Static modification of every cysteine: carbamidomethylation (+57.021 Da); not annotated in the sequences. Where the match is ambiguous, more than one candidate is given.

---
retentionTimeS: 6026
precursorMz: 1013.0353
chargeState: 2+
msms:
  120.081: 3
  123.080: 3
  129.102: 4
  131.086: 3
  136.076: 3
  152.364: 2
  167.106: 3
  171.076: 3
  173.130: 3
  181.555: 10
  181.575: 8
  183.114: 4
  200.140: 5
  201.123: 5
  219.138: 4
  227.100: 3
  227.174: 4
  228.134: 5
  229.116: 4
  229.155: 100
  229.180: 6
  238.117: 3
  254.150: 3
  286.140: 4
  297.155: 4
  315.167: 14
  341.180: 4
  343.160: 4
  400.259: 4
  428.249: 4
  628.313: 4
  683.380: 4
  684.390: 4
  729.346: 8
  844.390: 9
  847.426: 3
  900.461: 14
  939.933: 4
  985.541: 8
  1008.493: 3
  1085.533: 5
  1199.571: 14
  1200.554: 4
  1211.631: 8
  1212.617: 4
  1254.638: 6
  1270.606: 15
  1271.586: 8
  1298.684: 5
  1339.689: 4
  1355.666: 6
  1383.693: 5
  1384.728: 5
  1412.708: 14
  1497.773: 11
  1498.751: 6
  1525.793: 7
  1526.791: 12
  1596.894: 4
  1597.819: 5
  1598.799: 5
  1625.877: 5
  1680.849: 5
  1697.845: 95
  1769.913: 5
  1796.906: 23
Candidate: LSNLANQIDRETGIGDVPL (prob. 0.99)
Formula: C86H145N25O31; Mass error: +1.1 ppm; Bond coverage: 11 of 18; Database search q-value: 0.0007; From protein: Neuron navigator 1 (NAV1, Q8NEY1); Order not fixed by the main ion series: L1-S2, N6-R10, G15-D16, P18-L19
Fragment matches:
- a2+, 173.130
- b2-H2O+, 183.114
- internal NL-CO, 200.140
- b2+, 201.123
- internal NL, 228.134
- internal ID, 229.116
- y2+, 229.155
- internal IGD, 286.140
- b3-H2O+, 297.155
- b3+, 315.167
- internal GIGD, 343.160
- b4+, 428.249
- y16-NH3++, 847.426
- y9+, 900.461
- b11+, 1254.638
- b12+, 1355.666
- b13+, 1412.708
- b14+, 1525.793
- y14+, 1526.791
- y15+, 1597.819
- b16+, 1697.845
- b17+, 1796.906

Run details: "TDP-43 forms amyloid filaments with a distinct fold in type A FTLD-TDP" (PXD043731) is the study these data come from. The sample was prepared from Homo sapiens. The protease here was chymotrypsin. These are HCD spectra acquired on Orbitrap Eclipse.